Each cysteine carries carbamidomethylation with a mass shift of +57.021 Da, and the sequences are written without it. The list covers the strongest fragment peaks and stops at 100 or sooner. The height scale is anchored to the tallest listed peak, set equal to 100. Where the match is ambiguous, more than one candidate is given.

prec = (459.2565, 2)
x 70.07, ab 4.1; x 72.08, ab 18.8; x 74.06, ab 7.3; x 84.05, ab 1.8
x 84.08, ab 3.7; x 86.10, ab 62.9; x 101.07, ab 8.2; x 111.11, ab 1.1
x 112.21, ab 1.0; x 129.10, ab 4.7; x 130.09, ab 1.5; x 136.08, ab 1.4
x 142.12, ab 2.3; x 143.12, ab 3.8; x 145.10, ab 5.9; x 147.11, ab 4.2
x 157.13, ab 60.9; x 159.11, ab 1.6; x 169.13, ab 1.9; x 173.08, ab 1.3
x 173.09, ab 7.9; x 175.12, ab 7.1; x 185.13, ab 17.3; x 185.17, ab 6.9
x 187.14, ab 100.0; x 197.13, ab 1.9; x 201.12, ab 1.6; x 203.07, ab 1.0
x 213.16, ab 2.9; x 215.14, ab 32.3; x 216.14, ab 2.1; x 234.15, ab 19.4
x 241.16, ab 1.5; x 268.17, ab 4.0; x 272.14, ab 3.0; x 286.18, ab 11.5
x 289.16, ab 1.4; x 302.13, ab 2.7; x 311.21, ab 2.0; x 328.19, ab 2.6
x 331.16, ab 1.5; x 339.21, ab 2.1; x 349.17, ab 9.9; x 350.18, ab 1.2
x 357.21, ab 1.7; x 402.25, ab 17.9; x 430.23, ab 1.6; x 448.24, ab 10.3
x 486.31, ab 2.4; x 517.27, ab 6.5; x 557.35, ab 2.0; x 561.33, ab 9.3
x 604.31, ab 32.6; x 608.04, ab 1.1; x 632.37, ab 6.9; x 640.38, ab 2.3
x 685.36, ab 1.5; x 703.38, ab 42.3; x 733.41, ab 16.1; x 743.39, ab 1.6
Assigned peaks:
175.12	y(1)
289.16	y(2)
402.25	y(3)
517.27	y(4)
604.31	y(5)
703.38	y(6)
215.14	b(2)
743.39	b(7)
272.14	y(2)-NH3
685.36	y(6)-H2O
197.13	b(2)-H2O
74.06	a(1)
187.14	a(2)
185.17	int. LV-CO
203.07	int. SD
213.16	int. LV
302.13	int. VSD
72.08	Imm-V
86.10	Imm-L/I
Likeliest peptide: TLVSDLNR, confident
Chemical formula: C38H68N12O14; Calculated monoisotopic mass: 916.4978 Da; Mass error: +0.7 ppm; Intensity explained: 59%; Bond coverage: 6 of 7; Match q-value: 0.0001; Measured neutral mass: 916.498 Da

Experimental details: Sample organism: Fusarium graminearum. Proteins were digested with trypsin. Recorded on Q Exactive.